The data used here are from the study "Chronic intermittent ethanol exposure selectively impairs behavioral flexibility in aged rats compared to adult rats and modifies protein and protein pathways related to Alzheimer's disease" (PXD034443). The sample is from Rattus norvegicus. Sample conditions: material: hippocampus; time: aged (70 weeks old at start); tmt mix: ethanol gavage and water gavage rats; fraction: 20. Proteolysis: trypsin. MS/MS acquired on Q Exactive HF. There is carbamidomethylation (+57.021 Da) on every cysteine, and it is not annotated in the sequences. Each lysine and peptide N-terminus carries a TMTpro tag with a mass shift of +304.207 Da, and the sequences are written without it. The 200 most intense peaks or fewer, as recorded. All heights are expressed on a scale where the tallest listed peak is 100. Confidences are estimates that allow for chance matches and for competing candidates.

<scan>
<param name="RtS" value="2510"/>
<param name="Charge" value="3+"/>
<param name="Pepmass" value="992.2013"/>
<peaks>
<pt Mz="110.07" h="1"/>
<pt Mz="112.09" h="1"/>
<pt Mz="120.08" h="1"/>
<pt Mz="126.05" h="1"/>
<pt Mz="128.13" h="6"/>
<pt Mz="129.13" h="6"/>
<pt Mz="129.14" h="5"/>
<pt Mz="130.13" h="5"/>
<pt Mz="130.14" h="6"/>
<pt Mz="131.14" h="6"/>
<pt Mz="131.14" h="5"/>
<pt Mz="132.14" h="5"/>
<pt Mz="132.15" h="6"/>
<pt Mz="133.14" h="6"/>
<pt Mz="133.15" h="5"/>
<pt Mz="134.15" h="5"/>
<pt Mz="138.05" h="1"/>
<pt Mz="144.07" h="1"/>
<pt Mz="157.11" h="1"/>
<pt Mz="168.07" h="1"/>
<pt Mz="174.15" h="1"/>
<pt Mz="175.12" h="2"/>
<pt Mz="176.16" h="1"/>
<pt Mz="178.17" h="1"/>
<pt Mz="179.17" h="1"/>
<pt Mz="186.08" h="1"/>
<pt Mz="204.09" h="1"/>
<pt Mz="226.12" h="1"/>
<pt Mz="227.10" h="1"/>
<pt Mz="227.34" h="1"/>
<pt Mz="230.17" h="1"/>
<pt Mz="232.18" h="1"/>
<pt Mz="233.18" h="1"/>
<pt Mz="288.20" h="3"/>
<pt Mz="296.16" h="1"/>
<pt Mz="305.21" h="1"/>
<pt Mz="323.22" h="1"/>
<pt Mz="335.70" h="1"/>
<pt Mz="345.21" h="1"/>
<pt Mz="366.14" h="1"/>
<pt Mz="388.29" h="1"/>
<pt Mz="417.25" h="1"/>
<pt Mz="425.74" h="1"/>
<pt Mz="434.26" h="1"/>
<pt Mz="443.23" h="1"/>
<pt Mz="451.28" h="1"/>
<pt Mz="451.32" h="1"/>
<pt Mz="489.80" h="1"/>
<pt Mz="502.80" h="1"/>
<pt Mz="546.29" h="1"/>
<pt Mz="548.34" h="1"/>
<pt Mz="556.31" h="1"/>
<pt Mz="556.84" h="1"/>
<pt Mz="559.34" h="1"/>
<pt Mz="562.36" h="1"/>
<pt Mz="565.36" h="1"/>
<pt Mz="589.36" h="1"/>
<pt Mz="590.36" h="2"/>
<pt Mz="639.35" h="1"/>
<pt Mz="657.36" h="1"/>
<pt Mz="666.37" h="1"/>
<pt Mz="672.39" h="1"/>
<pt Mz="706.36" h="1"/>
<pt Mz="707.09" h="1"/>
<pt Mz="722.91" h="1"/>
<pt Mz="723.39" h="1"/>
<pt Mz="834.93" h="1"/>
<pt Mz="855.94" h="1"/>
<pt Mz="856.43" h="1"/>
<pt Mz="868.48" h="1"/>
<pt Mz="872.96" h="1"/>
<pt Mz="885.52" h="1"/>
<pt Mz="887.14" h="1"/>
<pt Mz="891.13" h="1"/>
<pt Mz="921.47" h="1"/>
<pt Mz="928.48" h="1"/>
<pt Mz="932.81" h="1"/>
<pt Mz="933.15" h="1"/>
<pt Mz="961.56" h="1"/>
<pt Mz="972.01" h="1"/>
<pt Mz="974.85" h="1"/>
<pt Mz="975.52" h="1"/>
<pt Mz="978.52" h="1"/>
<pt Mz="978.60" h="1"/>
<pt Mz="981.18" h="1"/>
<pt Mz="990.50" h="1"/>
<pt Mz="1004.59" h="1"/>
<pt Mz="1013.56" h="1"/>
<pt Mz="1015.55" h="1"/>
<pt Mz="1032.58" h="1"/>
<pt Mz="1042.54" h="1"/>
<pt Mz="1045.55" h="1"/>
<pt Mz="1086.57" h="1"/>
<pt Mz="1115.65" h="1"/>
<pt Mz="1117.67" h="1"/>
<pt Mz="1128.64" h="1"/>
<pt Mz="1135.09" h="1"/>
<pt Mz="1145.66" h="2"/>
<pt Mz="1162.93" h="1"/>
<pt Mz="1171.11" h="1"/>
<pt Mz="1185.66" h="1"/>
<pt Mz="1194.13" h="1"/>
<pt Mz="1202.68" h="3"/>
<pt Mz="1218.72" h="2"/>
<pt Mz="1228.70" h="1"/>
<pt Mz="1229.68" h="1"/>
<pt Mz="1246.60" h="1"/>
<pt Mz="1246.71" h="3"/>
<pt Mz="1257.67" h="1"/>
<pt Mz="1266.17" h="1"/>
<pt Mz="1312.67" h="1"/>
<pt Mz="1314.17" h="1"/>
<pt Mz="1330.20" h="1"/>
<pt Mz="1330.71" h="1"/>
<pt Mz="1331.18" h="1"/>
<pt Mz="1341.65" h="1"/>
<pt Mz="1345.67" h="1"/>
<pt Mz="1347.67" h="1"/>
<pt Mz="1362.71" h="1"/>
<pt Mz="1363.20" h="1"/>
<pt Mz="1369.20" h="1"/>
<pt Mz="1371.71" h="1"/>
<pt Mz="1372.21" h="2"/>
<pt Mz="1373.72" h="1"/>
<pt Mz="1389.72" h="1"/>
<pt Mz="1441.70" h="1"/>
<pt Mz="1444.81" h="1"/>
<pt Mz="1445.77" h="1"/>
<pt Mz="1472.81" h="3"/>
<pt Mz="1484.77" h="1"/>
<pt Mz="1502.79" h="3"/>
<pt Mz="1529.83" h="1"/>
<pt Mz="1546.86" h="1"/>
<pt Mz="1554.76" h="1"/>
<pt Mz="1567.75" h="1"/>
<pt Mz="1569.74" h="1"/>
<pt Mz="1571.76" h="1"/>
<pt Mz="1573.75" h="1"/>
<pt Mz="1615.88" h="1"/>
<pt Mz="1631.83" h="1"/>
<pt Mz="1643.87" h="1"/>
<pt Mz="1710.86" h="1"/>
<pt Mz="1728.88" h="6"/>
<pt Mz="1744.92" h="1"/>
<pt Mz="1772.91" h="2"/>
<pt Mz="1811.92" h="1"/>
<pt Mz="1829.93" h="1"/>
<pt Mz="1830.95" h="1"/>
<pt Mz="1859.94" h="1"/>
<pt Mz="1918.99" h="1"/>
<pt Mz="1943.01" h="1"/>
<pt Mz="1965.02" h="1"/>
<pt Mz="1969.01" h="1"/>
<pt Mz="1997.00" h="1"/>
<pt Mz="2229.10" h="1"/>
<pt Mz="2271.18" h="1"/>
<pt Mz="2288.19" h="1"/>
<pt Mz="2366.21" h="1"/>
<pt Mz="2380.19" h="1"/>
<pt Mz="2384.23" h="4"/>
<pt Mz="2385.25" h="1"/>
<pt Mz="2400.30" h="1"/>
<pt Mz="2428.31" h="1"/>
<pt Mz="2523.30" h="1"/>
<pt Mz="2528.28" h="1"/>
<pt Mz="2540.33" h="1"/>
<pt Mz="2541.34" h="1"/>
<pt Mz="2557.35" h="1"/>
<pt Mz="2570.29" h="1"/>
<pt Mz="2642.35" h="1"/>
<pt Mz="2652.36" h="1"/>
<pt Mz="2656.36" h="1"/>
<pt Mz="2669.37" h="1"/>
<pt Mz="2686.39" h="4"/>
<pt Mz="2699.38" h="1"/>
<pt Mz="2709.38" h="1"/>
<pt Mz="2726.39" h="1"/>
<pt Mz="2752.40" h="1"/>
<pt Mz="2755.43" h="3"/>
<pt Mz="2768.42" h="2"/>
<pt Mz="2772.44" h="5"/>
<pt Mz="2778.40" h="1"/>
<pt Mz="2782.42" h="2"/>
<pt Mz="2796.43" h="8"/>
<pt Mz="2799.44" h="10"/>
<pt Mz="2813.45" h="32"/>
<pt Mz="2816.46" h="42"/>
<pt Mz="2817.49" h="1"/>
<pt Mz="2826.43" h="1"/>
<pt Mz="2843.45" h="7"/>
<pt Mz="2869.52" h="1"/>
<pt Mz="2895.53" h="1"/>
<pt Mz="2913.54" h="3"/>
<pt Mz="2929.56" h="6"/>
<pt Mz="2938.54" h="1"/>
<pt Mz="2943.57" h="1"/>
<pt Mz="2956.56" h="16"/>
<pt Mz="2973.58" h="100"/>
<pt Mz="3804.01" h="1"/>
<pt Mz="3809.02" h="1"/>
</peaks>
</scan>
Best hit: ERPPTFLTPEGNESHKEELR
ID confidence: 0.90
Other possibilities: none in contention
Modifications: only the fixed ones | Share of listed intensity explained: 29% | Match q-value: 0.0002 | Observed mass: 2973.582 Da | Residues whose order the peaks leave open: P4-T5
Peak assignments: 175.12 y1, 288.20 y2, 417.25 y3, 546.29 y4, 489.80 y5²⁺, 1115.65 y6, 1202.68 y7, 666.37 y8²⁺, 1445.77 y9, 723.39 y9²⁺, 1502.79 y10, 1631.83 y11, 1728.88 y12, 1829.93 y13, 1943.01 y14, 972.01 y14²⁺, 1045.55 y15²⁺, 2288.19 y17, 434.26 b1, 590.36 b2, 885.52 b5, 1032.58 b6, 1145.66 b7, 1246.71 b8, 672.39 b9²⁺, 1472.81 b10, 1529.83 b11, 1643.87 b12, 1772.91 b13, 1859.94 b14, 1997.00 b15, 157.11 y1-H2O, 961.56 y5-NH3, 1185.66 y7-NH3, 657.36 y8-H2O²⁺, 1484.77 y10-H2O, 1710.86 y12-H2O, 855.94 y12-H2O²⁺, 856.43 y12-NH3²⁺, 1811.92 y13-H2O, 335.70 b3-NH3²⁺, 868.48 b5-NH3, 1015.55 b6-NH3, 1128.64 b7-NH3, 1228.70 b8-H2O, 1229.68 b8-NH3, 921.47 b14-H2O²⁺, 990.50 b15-NH3²⁺, 2540.33 b17-H2O, 2669.37 b18-H2O, 562.36 a2, 1004.59 a6, 1117.67 a7, 1218.72 a8, 1444.81 a10, 1615.88 a12, 1744.92 a13, 1969.01 a15, 110.07 imm. H, 112.09 imm. R-NH3, 120.08 imm. F, 305.21 tag ion, 128.13 reporter ion, 129.13 reporter ion, 129.14 reporter ion, 130.13 reporter ion, 130.14 reporter ion, 131.14 reporter ion, 131.14 reporter ion, 132.14 reporter ion, 132.15 reporter ion, 133.14 reporter ion, 133.15 reporter ion, 134.15 reporter ion, 1830.95 y13+i, 2541.34 b17-H2O+i